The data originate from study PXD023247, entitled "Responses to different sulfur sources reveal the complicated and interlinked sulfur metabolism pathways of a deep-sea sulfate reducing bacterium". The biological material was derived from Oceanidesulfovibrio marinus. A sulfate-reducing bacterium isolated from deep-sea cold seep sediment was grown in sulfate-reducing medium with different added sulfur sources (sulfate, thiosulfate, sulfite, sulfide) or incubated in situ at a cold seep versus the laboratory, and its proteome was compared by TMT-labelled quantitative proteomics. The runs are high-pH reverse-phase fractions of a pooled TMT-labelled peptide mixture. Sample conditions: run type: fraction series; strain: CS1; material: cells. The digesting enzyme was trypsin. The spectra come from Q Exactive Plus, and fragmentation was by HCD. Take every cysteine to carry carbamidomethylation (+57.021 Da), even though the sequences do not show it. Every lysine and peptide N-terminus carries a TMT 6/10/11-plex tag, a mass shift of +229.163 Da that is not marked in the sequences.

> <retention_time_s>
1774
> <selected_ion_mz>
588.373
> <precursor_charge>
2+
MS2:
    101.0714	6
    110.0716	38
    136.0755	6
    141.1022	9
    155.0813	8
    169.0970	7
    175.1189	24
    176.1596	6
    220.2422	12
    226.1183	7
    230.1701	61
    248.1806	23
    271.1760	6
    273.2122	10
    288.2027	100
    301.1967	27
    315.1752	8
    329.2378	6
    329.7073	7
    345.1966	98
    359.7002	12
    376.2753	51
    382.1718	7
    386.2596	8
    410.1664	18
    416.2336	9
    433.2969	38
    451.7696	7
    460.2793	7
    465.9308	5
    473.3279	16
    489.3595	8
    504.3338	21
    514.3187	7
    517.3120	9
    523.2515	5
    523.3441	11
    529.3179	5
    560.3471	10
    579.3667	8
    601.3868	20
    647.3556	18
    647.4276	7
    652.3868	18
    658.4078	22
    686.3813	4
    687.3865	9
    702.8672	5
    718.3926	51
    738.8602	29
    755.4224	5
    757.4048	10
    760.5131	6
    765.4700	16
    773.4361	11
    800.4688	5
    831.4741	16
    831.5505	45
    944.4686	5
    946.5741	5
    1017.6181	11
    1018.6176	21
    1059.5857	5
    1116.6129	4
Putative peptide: DALGTIK (99%)
Modified residues: only the fixed ones; Elemental formula: C47[13C]8H96N10[15N]2O15; Explained intensity: 29%; Bond coverage: 5 of 6; Source protein: ABC transporter substrate-binding protein (DQK91_13695, A0A6P1ZF97); Protein positions: 339-345; Species: Oceanidesulfovibrio marinus; Order not fixed by the main ion series: G4-T5
Fragment ions: intact tag (230.1701), b1 (345.1966), y1 (376.2753), b2 (416.2336), y2 (489.3595), b3 (529.3179), p-H2O^2 (579.3667), y4 (647.4276), b5 (687.3865), y5 (760.5131), b6 (800.4688), y6 (831.5505)